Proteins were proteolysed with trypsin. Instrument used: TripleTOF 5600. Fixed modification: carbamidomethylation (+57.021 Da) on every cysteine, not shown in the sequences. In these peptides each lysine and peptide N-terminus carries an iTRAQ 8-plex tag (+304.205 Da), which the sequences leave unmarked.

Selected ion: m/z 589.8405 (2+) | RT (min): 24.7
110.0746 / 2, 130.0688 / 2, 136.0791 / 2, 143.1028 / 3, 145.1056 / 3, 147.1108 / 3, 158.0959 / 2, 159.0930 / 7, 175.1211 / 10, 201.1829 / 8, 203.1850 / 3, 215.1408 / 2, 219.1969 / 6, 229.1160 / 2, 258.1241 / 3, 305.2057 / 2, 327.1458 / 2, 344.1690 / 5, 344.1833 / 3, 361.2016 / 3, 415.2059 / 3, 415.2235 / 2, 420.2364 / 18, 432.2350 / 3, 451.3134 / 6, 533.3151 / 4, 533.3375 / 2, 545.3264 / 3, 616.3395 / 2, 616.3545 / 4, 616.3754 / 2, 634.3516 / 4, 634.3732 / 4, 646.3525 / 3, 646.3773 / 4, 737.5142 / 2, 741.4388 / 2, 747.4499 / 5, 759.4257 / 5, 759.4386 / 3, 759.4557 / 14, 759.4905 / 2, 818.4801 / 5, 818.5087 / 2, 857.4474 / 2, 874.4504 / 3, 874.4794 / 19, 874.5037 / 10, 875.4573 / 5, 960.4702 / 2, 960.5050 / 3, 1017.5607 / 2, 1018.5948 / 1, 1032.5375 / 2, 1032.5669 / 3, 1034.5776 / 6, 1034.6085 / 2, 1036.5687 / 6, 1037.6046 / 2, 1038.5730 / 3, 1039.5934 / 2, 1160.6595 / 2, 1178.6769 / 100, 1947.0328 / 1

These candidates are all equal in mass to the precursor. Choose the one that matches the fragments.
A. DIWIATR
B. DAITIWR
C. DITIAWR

C = DITIAWR. The matched b and y ions number 5 for A, 5 for B and 11 for C.

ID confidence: 0.99
Peak labels:
imm(W)	159.0930
y1	175.1211
y2-NH3	344.1690
y2	361.2016
y3-NH3	415.2059
b1	420.2364
y3	432.2350
b2	533.3151
y4	545.3264
b3-H2O	616.3545
b3	634.3732
y5	646.3773
y6-H2O	741.4388
b4	747.4499
y6	759.4557
b5	818.4801